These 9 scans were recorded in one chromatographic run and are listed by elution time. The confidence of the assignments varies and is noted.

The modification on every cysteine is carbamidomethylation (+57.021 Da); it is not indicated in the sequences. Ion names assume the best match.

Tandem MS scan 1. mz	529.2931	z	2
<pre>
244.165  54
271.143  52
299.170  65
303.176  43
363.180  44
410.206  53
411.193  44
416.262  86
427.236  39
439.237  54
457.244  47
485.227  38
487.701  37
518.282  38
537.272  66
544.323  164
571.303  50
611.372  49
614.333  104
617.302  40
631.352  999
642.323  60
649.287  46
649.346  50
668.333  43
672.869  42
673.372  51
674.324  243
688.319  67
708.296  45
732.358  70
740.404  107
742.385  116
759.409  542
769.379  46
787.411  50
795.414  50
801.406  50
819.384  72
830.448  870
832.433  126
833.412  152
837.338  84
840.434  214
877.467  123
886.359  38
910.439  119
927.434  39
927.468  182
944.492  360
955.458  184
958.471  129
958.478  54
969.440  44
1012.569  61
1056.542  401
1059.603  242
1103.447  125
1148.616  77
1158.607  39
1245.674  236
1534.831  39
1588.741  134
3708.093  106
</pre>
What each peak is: 631.352 (y5+), 830.448 (y7+), 759.409 (y6+), 944.492 (y8+), 927.468 (y8-NH3+), 544.323 (y4+), 742.385 (y6-NH3+), 614.333 (y5-NH3+), 416.262 (y3+), 299.170 (b3+), 642.323 (b6+), 410.206 (b4-NH3+), 457.244 (internal QSQI), 303.176 (y2+), 427.236 (b4+)
Proposed peptides:
* LNAQSQIQR - 0.99

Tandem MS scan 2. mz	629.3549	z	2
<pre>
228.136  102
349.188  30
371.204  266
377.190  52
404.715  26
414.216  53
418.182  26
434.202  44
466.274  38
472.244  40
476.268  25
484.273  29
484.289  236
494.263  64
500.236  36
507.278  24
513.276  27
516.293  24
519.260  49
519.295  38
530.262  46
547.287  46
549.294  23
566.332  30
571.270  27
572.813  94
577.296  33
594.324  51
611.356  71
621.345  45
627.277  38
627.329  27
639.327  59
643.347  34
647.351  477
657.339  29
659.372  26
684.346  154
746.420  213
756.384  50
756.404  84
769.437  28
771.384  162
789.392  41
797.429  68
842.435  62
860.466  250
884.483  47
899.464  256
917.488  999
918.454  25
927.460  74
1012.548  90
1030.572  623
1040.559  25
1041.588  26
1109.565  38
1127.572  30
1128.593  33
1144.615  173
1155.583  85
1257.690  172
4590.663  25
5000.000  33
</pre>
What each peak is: 917.488 (y8+), 1030.572 (y9+), 647.351 (y5+), 371.204 (y3+), 860.466 (y7+), 484.289 (y4+), 746.420 (y6+), 1144.615 (y10+), 228.136 (b2+), 572.813 (y10++), 756.404 (b7-H2O+), 611.356 (b6+), 414.216 (internal YLH), 594.324 (b6-NH3+), 547.287 (b10-H2O++), 434.202 (internal GNVY), 466.274 (y4-H2O+), 507.278 (y9-NH3++)
Proposed peptides:
* INIGNVYLHSK - 0.99

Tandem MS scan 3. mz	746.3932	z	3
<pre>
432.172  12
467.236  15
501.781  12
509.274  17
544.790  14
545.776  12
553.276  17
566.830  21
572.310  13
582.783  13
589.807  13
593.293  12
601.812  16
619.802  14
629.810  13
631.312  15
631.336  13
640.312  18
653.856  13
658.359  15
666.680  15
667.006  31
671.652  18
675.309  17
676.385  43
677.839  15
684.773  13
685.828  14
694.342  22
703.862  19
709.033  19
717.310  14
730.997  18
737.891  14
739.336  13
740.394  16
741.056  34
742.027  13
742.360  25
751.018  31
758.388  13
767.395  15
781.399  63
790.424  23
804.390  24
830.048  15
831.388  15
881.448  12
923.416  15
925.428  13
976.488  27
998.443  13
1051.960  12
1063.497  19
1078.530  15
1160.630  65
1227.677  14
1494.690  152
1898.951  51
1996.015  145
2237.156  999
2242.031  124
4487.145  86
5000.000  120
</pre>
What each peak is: 2237.156 (prec+), 1996.015 (y18+), 1160.630 (b11+), 781.399 (y14++), 1898.951 (y17+), 676.385 (b7+), 976.488 (y9+), 804.390 (b15++), 790.424 (y7+), 740.394 (prec-H2O+++), 467.236 (b9++), 658.359 (b7-H2O+), 572.310 (b11-NH3++), 631.336 (b12++), 881.448 (y16++)
Proposed peptides:
* IGAPHTVPCKVTGECGSVLVR - 0.90

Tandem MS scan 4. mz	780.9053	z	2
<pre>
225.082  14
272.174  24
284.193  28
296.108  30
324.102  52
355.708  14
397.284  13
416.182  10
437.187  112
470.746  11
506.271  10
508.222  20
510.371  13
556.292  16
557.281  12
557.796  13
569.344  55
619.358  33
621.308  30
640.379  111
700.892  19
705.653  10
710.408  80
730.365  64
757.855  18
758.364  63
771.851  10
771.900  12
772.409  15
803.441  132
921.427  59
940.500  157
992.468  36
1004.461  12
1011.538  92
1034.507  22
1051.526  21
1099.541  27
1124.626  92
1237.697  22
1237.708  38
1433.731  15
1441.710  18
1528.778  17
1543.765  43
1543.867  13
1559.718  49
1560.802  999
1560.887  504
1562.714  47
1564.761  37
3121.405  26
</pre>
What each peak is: 1560.802 (prec+), 940.500 (b8+), 803.441 (b7+), 640.379 (b6+), 758.364 (y6+), 921.427 (y7+), 621.308 (y5+), 272.174 (y2+), 1034.507 (y8+), 772.409 (prec-H2O++ isotope), 771.900 (prec-H2O++), 470.746 (b8++)
Proposed peptides:
* ELVNALYHFAMPR - 0.90

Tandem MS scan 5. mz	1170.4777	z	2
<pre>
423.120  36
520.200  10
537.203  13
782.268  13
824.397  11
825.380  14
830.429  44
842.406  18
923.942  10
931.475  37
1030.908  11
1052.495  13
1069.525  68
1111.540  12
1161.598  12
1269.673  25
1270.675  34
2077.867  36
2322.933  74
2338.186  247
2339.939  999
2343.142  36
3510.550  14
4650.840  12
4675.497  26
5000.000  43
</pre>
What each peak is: 2339.939 (prec+), 423.120 (b3+), 2077.867 (y18+), 782.268 (b6+), 1111.540 (y10+), 1030.908 (y18-NH3++)
Proposed peptides:
* MMCIMDSMNDNELDHLDGAK - 0.60
* none of these - 0.40

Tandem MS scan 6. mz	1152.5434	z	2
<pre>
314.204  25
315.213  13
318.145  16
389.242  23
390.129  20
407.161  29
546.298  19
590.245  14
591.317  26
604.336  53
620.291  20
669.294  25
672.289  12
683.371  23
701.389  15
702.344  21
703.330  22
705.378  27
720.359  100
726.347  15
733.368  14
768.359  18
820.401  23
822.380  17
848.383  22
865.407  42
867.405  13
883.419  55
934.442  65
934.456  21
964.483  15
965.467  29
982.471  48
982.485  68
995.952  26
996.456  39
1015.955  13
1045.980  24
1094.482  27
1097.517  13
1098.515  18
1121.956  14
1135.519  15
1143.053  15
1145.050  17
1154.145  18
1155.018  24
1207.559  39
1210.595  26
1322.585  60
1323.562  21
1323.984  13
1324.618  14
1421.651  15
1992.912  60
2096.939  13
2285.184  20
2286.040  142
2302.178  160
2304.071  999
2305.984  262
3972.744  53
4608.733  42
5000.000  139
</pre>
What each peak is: 2304.071 (prec+), 720.359 (b6+), 982.485 (b8+), 934.442 (y8+), 1322.585 (y11+), 883.419 (b7+), 604.336 (y5+), 865.407 (b7-H2O+), 996.456 (y16++ isotope), 1207.559 (y10+), 965.467 (b8-NH3+), 1094.482 (y9+), 705.378 (y6+), 591.317 (b5+), 1210.595 (b10+), 995.952 (y16++), 314.204 (b3+), 389.242 (y3+), 820.401 (y7+), 848.383 (y14-H2O++), 703.330 (b6-NH3+), 702.344 (b6-H2O+), 1098.515 (b9+ isotope), 1421.651 (y12+), 964.483 (b8-H2O+), 1097.517 (b9+)
Proposed peptides:
* TLVYNEYVDLCNDTSQLEK - 0.99

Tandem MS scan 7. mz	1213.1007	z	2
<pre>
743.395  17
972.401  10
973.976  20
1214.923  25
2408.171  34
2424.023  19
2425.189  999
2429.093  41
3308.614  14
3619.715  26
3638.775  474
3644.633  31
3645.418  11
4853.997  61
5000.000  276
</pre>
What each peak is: 2425.189 (prec+), 743.395 (b7+), 972.401 (y8+)
Proposed peptides:
* TKEAAEILQELQVETYGTMDR - 0.60
* none of these - 0.40

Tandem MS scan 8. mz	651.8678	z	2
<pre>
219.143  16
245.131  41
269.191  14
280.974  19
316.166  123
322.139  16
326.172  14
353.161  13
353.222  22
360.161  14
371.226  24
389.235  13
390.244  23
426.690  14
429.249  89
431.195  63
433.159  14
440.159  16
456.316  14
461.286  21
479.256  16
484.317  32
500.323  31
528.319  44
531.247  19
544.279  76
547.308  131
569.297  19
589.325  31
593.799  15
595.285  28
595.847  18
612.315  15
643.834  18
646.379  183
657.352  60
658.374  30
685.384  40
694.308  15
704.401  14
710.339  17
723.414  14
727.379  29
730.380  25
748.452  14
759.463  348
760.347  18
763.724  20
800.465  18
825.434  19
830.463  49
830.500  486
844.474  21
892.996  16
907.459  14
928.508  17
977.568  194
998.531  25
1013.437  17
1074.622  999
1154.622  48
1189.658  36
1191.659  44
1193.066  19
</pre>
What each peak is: 1074.622 (y10+), 830.500 (y8+), 759.463 (y7+), 977.568 (y9+), 646.379 (y6+), 547.308 (y5+), 316.166 (internal PFA), 429.249 (internal PFAL), 544.279 (b5+), 431.195 (internal DPFA), 528.319 (internal PFALV), 245.131 (internal PF), 1189.658 (y11+), 371.226 (y3-H2O+), 326.172 (b3+)
Proposed peptides:
* IDPFALVSAIEK - 0.70
* IDPFALVSALEK - 0.30

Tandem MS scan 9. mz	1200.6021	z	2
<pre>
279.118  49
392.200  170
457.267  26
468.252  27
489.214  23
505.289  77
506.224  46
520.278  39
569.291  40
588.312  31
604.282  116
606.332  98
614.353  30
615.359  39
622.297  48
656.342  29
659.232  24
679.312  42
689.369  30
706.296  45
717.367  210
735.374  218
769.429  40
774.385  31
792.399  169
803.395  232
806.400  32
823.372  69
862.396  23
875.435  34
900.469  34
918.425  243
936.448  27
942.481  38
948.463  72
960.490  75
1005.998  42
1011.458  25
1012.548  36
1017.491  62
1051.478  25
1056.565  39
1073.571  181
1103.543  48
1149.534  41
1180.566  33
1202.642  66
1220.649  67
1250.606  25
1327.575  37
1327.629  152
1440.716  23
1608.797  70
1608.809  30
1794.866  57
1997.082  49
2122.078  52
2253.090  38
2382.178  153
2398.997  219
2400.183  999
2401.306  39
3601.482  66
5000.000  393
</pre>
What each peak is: 2400.183 (prec+), 918.425 (y8+), 803.395 (y7+), 735.374 (b6+), 717.367 (b6-H2O+), 1073.571 (b10+), 392.200 (b3+), 792.399 (b7+), 1327.629 (y11+), 606.332 (b5+), 505.289 (b4+), 960.490 (b9+), 948.463 (y17++), 1608.797 (y14+), 1220.649 (b11+), 1202.642 (b11-H2O+), 1017.491 (y9+), 1794.866 (y16+), 2122.078 (y19+), 279.118 (b2+), 520.278 (y4+), 942.481 (b9-H2O+), 1180.566 (y10+), 774.385 (b7-H2O+), 457.267 (internal LITE), 1440.716 (y12+)
Proposed peptides:
* MFLITEGPAIFYVDPDAMELK - 0.99
Likely co-fragmented peptide: DVQYSMVLDVFDLCTPELQK/2 at m/z 1200.58, with 506.224 (b4+), 614.353 (y5+), 823.372 (b7+), 875.435 (y7+), 936.448 (b8+), 1051.478 (b9+), 1103.543 (y9+), 1250.606 (y10+)

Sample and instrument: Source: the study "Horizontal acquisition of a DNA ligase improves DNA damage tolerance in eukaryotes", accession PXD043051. Source species: Adineta vaga. Sample conditions: material: whole animal soluble protein extract. Digested with trypsin. The mass spectrometer was timsTOF Pro.